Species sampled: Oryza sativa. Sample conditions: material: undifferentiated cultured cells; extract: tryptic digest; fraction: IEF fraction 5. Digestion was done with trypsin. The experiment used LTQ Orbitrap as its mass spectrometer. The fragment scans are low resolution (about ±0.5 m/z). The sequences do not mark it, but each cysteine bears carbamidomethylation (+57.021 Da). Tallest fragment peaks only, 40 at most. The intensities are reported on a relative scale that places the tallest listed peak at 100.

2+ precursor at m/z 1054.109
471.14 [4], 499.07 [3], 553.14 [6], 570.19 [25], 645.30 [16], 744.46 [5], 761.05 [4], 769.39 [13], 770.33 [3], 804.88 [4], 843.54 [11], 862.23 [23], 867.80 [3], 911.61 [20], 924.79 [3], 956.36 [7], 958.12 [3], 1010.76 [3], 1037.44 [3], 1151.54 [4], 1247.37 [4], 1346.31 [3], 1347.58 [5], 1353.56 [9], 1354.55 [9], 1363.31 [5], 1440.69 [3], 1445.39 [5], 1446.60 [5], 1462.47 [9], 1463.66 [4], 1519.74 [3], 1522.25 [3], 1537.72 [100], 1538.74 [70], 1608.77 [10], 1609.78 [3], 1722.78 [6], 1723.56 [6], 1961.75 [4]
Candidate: VWVNAPSPSNVIVVSNAIIK (confidence 99%)
Molecular formula: C97H159N25O27; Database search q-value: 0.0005; Order not shown by the fragments: V1-W2, P8-V11, S15-K20
What each peak is: a4 at 471.14, b4 at 499.07, b5-NH3 at 553.14, b5 at 570.19, y6 at 645.30, y7 at 744.46, y15 2+ at 769.39, y16 2+ at 804.88, y8 at 843.54, y17 2+ at 862.23, y18 2+ at 911.61, y9 at 956.36, y10-H2O at 1037.44, b12-NH3 at 1247.37, y13 at 1353.56, y13 isotope at 1354.55, y14 at 1440.69, b14 at 1462.47, b14 isotope at 1463.66, y15-H2O at 1519.74, y15 at 1537.72, y15 isotope at 1538.74, y16 at 1608.77, y16 isotope at 1609.78, y17 at 1722.78